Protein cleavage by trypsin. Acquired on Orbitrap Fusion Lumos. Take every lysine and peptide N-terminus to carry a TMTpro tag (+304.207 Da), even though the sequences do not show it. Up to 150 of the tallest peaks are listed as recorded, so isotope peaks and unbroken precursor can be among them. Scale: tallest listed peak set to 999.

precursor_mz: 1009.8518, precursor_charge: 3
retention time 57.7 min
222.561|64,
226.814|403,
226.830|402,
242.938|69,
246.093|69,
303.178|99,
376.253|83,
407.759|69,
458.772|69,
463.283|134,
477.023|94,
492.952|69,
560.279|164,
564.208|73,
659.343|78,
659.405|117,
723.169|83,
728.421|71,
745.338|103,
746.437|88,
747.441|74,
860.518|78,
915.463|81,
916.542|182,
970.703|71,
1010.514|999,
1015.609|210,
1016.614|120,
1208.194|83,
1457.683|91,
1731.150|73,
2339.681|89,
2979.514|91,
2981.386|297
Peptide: ASPVSLGVPSEATANNGQQQQVQEQR
Match confidence: 0.90
PTMs: only the fixed ones
Chemical formula: C119[13C]7H208N38[15N]2O46
Theoretical neutral mass: 3026.5342 Da
Mass error: -0.2 ppm
Cleavages seen: 10 of 25
Residues the ladder does not order: P3-V4, L6-G7, P9-Q19, Q23-E24, Q25-R26
Interpreted peaks: b8+ = 1015.609, b7+ = 916.542, y4+ = 560.279, b2+ = 463.283, b8+ 13C = 1016.614, b4+ = 659.405, y2+ = 303.178, b5+ = 746.437, b1+ = 376.253, y7+ = 915.463, y5+ = 659.343, b5+ 13C = 747.441, b5-H2O+ = 728.421